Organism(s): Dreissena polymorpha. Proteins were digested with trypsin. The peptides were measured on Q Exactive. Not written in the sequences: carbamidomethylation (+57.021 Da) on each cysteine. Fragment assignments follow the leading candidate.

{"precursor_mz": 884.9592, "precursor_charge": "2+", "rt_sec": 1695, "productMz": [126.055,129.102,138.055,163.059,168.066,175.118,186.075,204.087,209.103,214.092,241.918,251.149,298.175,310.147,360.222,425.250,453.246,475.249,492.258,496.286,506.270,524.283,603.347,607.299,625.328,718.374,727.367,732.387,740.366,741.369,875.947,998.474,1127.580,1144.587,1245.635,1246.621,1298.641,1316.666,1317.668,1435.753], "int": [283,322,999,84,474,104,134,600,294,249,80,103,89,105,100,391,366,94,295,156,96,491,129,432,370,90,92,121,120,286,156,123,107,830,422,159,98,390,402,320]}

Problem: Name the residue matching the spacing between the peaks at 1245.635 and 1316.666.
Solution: Peak-to-peak difference 71.031; matches alanine (A), residue mass 71.037.

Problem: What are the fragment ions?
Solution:
360.222 → y3
475.249 → y4
603.347 → y5
732.387 → y6
1144.587 → y10
1245.635 → y11
1316.666 → y12
727.367 → y13^2
453.246 → b4
524.283 → b5
625.328 → b6
129.102 → y1-H2O
1298.641 → y12-H2O
718.374 → y13-H2O^2
298.175 → b3-H2O
506.270 → b5-H2O
425.250 → a4
496.286 → a5
875.947 → precursor-H2O^2
1317.668 → y12+i

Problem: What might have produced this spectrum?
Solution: TTLHATPSLDEKDNVK, probability 99%